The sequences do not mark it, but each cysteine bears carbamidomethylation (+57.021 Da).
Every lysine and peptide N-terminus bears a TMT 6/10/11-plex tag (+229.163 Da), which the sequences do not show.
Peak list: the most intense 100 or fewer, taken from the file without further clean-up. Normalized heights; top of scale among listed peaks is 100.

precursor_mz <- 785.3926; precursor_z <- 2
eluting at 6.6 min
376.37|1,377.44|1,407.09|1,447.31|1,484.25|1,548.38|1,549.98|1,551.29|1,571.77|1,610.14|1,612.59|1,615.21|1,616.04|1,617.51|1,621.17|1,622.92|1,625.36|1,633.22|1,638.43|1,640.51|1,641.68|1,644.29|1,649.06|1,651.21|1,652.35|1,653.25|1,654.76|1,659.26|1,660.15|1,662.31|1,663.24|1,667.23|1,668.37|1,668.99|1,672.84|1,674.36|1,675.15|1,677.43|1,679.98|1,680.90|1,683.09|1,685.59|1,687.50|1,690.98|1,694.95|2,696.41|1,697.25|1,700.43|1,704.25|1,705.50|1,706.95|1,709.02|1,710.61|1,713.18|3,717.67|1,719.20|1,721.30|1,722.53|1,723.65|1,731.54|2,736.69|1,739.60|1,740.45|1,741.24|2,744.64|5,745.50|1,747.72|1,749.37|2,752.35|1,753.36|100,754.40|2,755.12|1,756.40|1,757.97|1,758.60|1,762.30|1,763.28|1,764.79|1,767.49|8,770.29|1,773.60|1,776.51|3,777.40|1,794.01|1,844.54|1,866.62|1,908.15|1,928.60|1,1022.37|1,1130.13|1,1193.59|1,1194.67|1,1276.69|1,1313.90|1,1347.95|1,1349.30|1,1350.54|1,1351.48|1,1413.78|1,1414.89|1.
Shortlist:
- M[Oxidation]GNCAENTAK (60%)
Assigned peaks:
776.51 prec-H2O(2+)

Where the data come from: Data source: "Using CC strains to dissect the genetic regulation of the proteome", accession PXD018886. In terms of species, the sample is from Mus musculus. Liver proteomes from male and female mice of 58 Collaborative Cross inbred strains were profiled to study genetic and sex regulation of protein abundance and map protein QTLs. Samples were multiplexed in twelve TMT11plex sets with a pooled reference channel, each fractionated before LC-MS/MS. Liver lysed in urea/EPPS, reduced, alkylated, Lys-C/trypsin digested, TMT11plex labelled with pooled reference channel, basic pH reversed-phase fractionation (12 of 24 fractions), nanoLC on Accucore C18, Orbitrap Fusion Lumos SPS-MS3. Sample details: material: liver; strain: Collaborative Cross inbred strains (mixed); mixed: 10 Collaborative Cross mice of both sexes plus pooled reference channel. Digestion of the proteins employed trypsin. For these measurements the instrument was Orbitrap Fusion Lumos and fragmentation was done by CID. MS2 resolution: low (0.5 m/z tolerance).